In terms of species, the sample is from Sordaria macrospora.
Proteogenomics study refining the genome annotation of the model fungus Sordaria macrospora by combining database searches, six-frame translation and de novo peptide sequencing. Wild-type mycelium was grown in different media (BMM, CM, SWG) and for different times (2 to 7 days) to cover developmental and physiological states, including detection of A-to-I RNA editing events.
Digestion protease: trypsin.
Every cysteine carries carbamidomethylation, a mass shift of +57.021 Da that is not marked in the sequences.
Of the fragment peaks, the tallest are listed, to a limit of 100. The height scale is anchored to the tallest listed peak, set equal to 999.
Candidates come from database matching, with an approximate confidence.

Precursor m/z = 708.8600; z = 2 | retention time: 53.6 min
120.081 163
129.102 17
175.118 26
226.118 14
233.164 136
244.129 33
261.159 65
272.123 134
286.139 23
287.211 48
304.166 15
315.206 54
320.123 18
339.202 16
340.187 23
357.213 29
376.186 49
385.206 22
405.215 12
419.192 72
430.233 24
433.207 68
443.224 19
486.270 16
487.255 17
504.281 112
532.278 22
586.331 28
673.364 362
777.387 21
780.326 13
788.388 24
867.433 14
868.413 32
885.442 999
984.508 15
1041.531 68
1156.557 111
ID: FLDGVPDSPNSLR
Estimated confidence: 99%
Modifications: none
Chemical formula: C62H97N17O21
Theoretical neutral mass: 1415.7045 Da
Intensity explained: 85%
Cleavages seen: 8 of 12
Labelled peaks: y8 (885.44); y6 (673.36); Imm-F (120.08); a2 (233.16); DGV internal (272.12); a5 (504.28); y11 (1156.56); y10 (1041.53); b4 (433.21); b2 (261.16); b3 (376.19); y8-NH3 (868.41); y5 (586.33); y1 (175.12); y7 (788.39); LDG internal (286.14); b5 (532.28); LDGV internal (385.21); y8^2+ (443.22); y9 (984.51); y8-H2O (867.43); a4 (405.22)